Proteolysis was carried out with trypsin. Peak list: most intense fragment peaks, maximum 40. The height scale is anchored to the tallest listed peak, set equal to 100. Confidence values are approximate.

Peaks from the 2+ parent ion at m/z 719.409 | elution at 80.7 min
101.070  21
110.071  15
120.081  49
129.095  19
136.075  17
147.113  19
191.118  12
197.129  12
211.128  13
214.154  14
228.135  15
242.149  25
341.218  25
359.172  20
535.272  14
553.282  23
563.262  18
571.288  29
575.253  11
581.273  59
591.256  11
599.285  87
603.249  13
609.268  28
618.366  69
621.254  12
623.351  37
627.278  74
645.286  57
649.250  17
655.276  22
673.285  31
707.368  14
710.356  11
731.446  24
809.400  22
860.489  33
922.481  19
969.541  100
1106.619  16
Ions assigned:
imm. Q: 101.070
imm. H: 110.071
imm. F: 120.081
y1: 147.113
a2: 191.118
b5-H2O: 571.288
y5: 623.351
y9: 1106.619
Candidates, best first:
  AFIEQLLPHLEK (40%)
Neutral mass: 1436.803 Da